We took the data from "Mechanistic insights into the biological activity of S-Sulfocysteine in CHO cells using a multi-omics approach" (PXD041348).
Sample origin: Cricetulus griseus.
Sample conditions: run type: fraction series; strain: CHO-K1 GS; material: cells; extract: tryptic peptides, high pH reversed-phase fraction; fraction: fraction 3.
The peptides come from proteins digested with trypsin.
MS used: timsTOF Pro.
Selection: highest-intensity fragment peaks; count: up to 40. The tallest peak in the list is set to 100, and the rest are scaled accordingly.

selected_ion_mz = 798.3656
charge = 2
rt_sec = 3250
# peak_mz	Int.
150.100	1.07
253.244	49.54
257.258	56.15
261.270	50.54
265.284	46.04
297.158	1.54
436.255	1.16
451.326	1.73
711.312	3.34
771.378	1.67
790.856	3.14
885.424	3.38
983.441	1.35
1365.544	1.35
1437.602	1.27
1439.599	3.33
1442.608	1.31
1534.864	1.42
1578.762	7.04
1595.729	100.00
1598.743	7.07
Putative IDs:
- [+304.2071]-MC[+57.0215]DNC[+57.0215]C[+57.0215]K[+304.2071]: very likely
Modified residues: a TMTpro tag on the N-terminus, carbamidomethylation on C2, carbamidomethylation on C5, carbamidomethylation on C6 and a TMTpro tag on K7
Error: -3.4 ppm
Bonds covered: 3 of 6
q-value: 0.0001
Source protein: ATP-dependent DNA helicase (Recql, G3HH18)
Protein positions: 474-480
Species: Cricetulus griseus
Fragment ions: 436.255 -> b1; 711.312 -> b3; 771.378 -> y3; 885.424 -> y4; 1595.729 -> p